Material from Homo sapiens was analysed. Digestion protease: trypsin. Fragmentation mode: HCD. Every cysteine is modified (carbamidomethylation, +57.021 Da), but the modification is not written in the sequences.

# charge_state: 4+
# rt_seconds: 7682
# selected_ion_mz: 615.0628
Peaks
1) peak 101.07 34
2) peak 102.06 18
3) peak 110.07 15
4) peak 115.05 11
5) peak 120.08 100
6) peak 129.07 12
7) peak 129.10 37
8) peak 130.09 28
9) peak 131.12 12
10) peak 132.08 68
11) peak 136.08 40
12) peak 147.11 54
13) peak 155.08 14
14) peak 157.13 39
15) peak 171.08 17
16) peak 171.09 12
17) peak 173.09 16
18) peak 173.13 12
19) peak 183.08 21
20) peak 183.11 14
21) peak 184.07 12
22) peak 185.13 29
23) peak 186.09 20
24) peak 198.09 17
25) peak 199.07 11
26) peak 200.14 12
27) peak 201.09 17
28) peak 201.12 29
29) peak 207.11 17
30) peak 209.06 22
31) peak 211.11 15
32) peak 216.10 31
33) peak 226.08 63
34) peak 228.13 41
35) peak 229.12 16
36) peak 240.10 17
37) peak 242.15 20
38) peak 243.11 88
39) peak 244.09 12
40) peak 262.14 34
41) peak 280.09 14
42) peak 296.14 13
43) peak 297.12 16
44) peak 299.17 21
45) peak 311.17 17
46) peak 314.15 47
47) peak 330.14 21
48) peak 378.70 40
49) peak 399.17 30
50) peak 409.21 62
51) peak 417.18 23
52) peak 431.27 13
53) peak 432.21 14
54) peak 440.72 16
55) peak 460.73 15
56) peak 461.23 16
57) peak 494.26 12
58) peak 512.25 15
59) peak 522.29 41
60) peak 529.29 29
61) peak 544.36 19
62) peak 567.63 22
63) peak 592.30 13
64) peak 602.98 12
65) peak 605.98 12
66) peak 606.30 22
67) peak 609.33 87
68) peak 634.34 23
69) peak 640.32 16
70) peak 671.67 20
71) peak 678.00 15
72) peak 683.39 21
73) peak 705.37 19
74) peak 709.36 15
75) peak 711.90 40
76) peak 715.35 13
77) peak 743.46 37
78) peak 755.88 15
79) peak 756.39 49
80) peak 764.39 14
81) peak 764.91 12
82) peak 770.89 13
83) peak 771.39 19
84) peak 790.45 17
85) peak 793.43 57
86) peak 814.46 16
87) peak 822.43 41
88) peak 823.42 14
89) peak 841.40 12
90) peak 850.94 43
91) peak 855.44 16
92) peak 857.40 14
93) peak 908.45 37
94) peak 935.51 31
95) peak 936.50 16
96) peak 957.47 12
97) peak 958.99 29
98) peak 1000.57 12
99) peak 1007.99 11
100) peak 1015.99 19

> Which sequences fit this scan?
NQALNTDN(+0.98)YGHDLASVQALQRK - secure

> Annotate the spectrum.
Q immonium 101.07
H immonium 110.07
y1-H2O 129.10
y1-NH3 130.09
Y immonium 136.08
y1 147.11
b2-NH3 226.08
b2 243.11
b3-H2O 296.14
b3-NH3 297.12
int(ALN) 299.17
b3 314.15
y3 431.27
y14³⁺ 529.29
y4 544.36
y15³⁺ 567.63
y16³⁺ 605.98
y12²⁺ 683.39
y13²⁺ 711.90
y19³⁺ 715.35
y6 743.46
y14²⁺ 793.43
y15²⁺ 850.94
y16²⁺ 908.45
y17²⁺ 958.99
y18²⁺ 1015.99

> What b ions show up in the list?
b2 and b3.